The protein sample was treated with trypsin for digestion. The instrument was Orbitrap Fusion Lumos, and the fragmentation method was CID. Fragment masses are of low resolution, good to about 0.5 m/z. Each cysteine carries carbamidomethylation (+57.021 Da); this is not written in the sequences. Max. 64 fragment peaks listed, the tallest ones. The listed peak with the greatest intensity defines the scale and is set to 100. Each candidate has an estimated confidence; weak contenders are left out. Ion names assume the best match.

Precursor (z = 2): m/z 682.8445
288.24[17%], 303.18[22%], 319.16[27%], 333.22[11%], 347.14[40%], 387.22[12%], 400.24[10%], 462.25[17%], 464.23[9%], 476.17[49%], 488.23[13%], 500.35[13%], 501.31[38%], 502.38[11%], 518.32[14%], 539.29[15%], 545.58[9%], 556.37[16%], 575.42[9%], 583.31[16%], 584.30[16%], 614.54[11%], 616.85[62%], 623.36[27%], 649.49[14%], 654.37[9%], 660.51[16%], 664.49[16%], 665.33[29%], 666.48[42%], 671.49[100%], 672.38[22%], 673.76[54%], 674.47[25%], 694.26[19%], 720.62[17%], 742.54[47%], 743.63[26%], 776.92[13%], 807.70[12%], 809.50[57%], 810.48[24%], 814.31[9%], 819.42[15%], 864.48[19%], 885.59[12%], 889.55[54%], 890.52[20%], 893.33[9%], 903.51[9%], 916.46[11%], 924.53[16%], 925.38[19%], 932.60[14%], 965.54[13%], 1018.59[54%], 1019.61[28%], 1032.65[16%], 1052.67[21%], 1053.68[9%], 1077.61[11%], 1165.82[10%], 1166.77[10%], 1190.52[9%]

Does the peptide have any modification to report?
No modifications to list.

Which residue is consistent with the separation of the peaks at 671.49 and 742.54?
They sit 71.05 apart, and that matches alanine (A) (residue mass 71.04).

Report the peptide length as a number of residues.
Residues: 11.

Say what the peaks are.
288.24,y_2 +IR
387.22,y_3 +V
501.31,y_4 +N
614.54,y_5 +L
671.49,y_6 +G
742.54,y_7 +A
889.55,y_8 +F
1018.59,y_9 +E
347.14,b_2 +CW
476.17,b_3 +E
623.36,b_4 +F
694.26,b_5 +A
864.48,b_7 +GL
1077.61,b_9 +NV
1190.52,b_10 +I
654.37,y_6-NH3
319.16,a_2
673.76,precursor-H2O++
502.38,y_4 M+1
672.38,y_6 M+1
743.63,y_7 M+1
890.52,y_8 M+1
1019.61,y_9 M+1

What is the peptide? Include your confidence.
CWEFAGLNVIR
Posterior probability: 99%

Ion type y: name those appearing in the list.
y2, y3, y4, y5, y6, y7, y8 and y9.

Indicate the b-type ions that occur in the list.
b2, b3, b4, b5, b7, b9 and b10.

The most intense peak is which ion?
Identity of m/z 671.49: y_6 - the last 6 residues (GLNVIR), charge 1+.